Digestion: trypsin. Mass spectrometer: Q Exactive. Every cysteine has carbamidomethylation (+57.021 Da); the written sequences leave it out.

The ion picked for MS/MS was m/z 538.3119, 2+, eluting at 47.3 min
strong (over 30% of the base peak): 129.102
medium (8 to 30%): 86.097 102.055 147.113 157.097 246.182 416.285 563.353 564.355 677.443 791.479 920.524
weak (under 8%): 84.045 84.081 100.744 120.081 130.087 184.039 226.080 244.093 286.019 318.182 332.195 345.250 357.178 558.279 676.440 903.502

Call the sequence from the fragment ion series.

A neutral mass of 1074.609 Da follows from the precursor at m/z 538.3119 with charge 2+.

y ions: C-terminus first, starting mass water plus a proton (19.018):
y1 147.113: +128.095 = K
y2 246.182: +99.069 = V
y3 345.250: +99.068 = V
y4 416.285: +71.035 = A
y5 563.353: +147.068 = F
y6 676.440: +113.087 = L/I
Spacing between the final y ion and MH+: 399.18 = a gap of unknown composition

What the steps support is [399.18 Da]LFAVVK; they leave the rest open. Leu and Ile weigh the same, so both are written L.

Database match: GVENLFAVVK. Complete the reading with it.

GVEN accounts for the 399.18 gap (calc. 399.175).
The peptide's calculated mass is 1074.607 Da.

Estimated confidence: very strong, 99%
Assignments: 129.102: a2; 157.097: b2; 86.097: immonium L/I; 147.113: y1; 563.353: y5; 246.182: y2; 416.285: y4; 102.055: immonium E; 244.093: int(EN); 120.081: immonium F; 318.182: int(FAV); 84.081: immonium K-17; 345.250: y3; 226.080: int(EN-18); 676.440: y6; 130.087: y1-17; 84.045: immonium E-18; 332.195: int(LFA); 357.178: int(ENL)